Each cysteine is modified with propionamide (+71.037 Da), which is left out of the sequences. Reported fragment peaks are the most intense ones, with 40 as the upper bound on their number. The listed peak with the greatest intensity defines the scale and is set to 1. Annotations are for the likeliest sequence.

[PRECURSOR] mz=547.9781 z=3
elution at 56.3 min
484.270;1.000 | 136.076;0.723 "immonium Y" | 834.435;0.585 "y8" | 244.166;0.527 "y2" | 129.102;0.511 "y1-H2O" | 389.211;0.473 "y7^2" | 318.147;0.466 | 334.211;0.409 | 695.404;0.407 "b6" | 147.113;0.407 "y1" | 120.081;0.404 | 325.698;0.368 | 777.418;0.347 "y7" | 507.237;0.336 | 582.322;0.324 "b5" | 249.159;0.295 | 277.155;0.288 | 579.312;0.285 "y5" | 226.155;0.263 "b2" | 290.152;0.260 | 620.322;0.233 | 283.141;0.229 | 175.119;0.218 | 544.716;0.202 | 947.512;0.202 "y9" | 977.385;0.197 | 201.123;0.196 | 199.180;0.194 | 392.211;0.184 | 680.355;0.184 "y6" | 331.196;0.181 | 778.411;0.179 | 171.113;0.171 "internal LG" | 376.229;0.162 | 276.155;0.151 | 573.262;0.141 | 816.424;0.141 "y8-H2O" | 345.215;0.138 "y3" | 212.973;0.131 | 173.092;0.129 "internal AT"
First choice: PKDQLLLGPTYATPK [near certain, 99%]
Mods: none
Theoretical neutral mass: 1640.9138 Da
Precursor mass error: -0.8 ppm
Matched intensity: 48%
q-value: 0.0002
From protein: Trifunctional enzyme subunit beta, mitochondrial (HADHB, O46629)
Species: Bos taurus
Observed mass: 1640.912 Da

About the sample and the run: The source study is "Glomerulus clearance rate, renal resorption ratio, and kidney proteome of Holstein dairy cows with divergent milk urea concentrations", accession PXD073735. Biological source: Bos taurus. Sample details: strain: German Holstein; material: kidney cortex and medulla; medium: total mixed ration, 15% crude protein. Digestion of the proteins employed trypsin. The measurements were made on Q Exactive HF.